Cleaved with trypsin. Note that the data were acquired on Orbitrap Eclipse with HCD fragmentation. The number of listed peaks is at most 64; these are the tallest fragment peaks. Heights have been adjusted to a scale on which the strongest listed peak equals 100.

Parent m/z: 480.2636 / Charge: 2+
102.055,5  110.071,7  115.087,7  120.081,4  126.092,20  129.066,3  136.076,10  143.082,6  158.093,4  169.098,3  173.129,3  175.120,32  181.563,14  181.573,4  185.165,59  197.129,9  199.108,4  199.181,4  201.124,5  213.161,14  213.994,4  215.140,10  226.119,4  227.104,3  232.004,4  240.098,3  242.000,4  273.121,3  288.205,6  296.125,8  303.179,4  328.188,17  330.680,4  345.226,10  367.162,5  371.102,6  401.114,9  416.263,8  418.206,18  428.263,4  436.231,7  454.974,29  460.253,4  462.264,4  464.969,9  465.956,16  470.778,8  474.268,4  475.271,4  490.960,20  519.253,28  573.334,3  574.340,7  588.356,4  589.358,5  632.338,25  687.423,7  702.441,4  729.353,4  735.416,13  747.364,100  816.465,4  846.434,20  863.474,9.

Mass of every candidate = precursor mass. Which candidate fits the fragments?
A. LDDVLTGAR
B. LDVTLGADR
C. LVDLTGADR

Chosen: C (LVDLTGADR).

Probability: 0.99
Ion assignments:
747.364 → y7
185.165 → a2
175.120 → y1
519.253 → y5
632.338 → y6
846.434 → y8
418.206 → y4
328.188 → b3
213.161 → b2
215.140 → LT internal
197.129 → LT-H2O internal
158.093 → y1-NH3
729.353 → y7-H2O
129.066 → GA internal
273.121 → y2-NH3